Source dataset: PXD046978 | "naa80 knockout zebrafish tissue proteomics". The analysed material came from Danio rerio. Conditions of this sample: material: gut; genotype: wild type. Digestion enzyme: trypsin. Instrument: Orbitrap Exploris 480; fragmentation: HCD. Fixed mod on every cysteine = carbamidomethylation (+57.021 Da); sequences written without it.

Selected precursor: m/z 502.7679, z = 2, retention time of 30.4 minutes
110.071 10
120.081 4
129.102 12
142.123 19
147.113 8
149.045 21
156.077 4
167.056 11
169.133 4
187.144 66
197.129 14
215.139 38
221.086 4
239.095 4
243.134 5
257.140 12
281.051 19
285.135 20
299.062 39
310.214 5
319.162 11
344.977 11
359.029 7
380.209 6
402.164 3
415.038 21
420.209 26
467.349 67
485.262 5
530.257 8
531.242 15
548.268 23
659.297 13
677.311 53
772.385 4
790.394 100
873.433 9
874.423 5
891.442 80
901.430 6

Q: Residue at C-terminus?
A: Lysine (K)

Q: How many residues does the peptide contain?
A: 9 residues.

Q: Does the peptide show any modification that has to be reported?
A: Modifications to report: none.

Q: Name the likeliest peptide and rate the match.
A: ITLEQTGDK
Certainty: 99%

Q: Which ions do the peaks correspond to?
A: 147.113 = y(1) | 319.162 = y(3) | 420.209 = y(4) | 548.268 = y(5) | 677.311 = y(6) | 790.394 = y(7) | 891.442 = y(8) | 215.139 = b(2) | 129.102 = y(1)-H2O | 530.257 = y(5)-H2O | 531.242 = y(5)-NH3 | 659.297 = y(6)-H2O | 772.385 = y(7)-H2O | 873.433 = y(8)-H2O | 874.423 = y(8)-NH3 | 197.129 = b(2)-H2O | 310.214 = b(3)-H2O | 187.144 = a(2) | 243.134 = int(LE) | 402.164 = int(QTGD)